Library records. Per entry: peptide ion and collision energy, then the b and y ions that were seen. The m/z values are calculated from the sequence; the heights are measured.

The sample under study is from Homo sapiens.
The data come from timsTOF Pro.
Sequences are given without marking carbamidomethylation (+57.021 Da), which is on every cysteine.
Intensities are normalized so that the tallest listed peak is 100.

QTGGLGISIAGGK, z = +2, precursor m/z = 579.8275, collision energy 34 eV
332.193 / 82.57 "y4"
445.277 / 100.00 "y5"
532.309 / 43.19 "y6"
645.393 / 62.89 "y7"
702.414 / 89.40 "y8"
714.378 / 58.35 "b8"
872.520 / 75.78 "y10"
929.541 / 51.51 "y11"
1030.589 / 61.38 "y12"

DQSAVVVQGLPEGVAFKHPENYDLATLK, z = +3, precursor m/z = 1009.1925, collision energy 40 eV
331.125 / 54.59 "b3"
402.162 / 86.52 "b4"
432.282 / 43.26 "y4"
501.230 / 31.91 "b5"
600.299 / 71.63 "b6"
699.367 / 43.97 "b7"
827.426 / 25.54 "b8"
931.992 / 46.80 "b18^2+"
966.497 / 63.82 "y17^2+"
997.531 / 31.91 "b10"
1015.023 / 100.00 "y18^2+"
1071.565 / 48.22 "y19^2+"
1100.076 / 35.45 "y20^2+"
1164.105 / 39.01 "y21^2+"
1213.639 / 34.03 "y22^2+"
1263.174 / 66.65 "y23^2+"
1312.708 / 56.01 "y24^2+"

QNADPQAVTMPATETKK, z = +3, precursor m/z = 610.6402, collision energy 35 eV
147.113 / 3.59 "y1"
243.109 / 3.59 "b2"
376.255 / 28.69 "y3"
387.721 / 51.42 "y7^2+"
429.173 / 25.49 "b4"
453.242 / 100.00 "y8^2+"
526.226 / 17.53 "b5"
588.818 / 41.04 "y11^2+"
606.346 / 24.30 "y5"
654.284 / 18.32 "b6"
701.374 / 33.06 "y13^2+"
725.321 / 29.08 "b7"
774.436 / 40.23 "y7"
824.390 / 21.12 "b8"
905.476 / 19.52 "y8"
1006.524 / 22.31 "y9"
1105.592 / 33.47 "y10"